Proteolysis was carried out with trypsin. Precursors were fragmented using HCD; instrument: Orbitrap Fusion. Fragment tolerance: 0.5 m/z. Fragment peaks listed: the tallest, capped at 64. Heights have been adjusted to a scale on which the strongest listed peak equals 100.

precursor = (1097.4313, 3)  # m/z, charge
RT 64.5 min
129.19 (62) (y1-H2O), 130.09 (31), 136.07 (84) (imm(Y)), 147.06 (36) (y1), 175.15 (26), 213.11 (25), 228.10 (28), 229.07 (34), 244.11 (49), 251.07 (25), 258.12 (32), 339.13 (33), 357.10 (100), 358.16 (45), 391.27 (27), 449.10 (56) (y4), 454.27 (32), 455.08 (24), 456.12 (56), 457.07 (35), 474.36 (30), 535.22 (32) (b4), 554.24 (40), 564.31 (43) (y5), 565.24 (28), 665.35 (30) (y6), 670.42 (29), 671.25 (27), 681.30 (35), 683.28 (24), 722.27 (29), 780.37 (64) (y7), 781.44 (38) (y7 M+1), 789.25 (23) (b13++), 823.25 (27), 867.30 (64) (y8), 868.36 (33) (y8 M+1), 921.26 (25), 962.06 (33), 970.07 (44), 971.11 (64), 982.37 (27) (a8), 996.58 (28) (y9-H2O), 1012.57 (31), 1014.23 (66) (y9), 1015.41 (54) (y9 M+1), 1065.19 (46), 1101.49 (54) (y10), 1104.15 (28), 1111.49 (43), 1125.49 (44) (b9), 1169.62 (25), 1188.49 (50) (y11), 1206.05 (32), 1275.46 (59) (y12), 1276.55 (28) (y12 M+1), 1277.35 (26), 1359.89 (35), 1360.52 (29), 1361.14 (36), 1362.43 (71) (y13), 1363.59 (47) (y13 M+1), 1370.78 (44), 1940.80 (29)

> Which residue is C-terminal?
It is lysine (K).

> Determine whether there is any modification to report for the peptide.
No, nothing to report.

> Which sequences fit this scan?
1. YFHSWTGMDYSSDTSYSSSSFSDTDGMNK (0.99)

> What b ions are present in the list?
b4, b9 and b13.

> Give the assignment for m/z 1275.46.
Ion y12 is the peak at m/z 1275.46: the last 12 residues (SSSFSDTDGMNK), charge 1+.

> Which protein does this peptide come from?
non-specific serine/threonine protein kinase (pkr2.L, A0A1L8G7H7), residues 308 to 336.